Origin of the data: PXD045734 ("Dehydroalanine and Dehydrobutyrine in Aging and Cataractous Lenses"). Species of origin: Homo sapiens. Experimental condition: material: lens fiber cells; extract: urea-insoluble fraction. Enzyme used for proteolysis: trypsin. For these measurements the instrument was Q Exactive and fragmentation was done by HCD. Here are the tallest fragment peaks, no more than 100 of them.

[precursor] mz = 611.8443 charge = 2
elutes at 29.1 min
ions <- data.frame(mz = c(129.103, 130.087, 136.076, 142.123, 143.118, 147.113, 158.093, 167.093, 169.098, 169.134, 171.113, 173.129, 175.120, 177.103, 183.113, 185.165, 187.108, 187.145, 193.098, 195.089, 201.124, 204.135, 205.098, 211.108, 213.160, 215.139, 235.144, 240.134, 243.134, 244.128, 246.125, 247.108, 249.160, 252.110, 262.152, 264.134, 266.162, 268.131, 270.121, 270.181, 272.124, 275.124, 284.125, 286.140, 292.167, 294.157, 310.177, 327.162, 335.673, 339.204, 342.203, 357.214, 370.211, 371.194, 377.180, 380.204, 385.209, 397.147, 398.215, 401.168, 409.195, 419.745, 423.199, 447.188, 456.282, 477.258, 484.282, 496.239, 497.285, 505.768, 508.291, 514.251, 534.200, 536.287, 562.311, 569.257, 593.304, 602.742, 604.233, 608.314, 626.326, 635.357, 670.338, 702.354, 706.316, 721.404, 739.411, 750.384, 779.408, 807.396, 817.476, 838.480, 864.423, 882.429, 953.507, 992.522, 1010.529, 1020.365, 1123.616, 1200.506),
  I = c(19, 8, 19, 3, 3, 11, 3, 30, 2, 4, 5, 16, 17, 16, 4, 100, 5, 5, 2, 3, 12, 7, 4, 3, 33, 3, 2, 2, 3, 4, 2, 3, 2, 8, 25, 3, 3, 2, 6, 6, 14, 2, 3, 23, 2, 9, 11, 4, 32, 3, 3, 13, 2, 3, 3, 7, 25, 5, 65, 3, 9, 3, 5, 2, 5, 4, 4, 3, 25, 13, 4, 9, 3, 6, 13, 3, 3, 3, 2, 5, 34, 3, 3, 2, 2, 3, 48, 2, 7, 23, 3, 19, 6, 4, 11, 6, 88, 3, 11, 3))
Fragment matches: 147.113 -> y(1), 204.135 -> y(2), 398.215 -> y(3), 497.285 -> y(4), 626.326 -> y(5), 739.411 -> y(6), 370.211 -> y(6)²⁺, 838.480 -> y(7), 419.745 -> y(7)²⁺, 953.507 -> y(8), 477.258 -> y(8)²⁺, 1010.529 -> y(9), 505.768 -> y(9)²⁺, 1123.616 -> y(10), 562.311 -> y(10)²⁺, 213.160 -> b(2), 270.181 -> b(3), 385.209 -> b(4), 484.282 -> b(5), 129.103 -> y(1)-H2O, 130.087 -> y(1)-NH3, 187.108 -> y(2)-NH3, 380.204 -> y(3)-H2O, 608.314 -> y(5)-H2O, 721.404 -> y(6)-H2O, 992.522 -> y(9)-H2O, 185.165 -> a(2), 357.214 -> a(4), 456.282 -> a(5), 143.118 -> internal LG-CO, 171.113 -> internal LG, 215.139 -> internal IE-CO, 243.134 -> internal IE, 252.110 -> internal H[Carbamidomethyl]G, 266.162 -> internal VH[Carbamidomethyl]-CO, 272.124 -> internal GDV, 286.140 -> internal LGD, 294.157 -> internal VH[Carbamidomethyl], 342.203 -> internal VIE, 423.199 -> internal EVH[Carbamidomethyl], 536.287 -> internal IEVH[Carbamidomethyl]
Top candidate: VLGDVIEVH[Carbamidomethyl]GK
Assignment confidence: 0.90
Close rivals: none close
Mods: carbamidomethylation on H9
Chemical formula: C54H91N15O17
Theoretical neutral mass: 1221.6717 Da
Precursor mass error: +1.9 ppm
Matched intensity: 65%
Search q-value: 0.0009
Protein match: Alpha-crystallin B chain (CRYAB, P02511)
Residues: 93-103
Organism: Homo sapiens
Measured neutral mass: 1221.674 Da
Order not fixed by the main ion series: none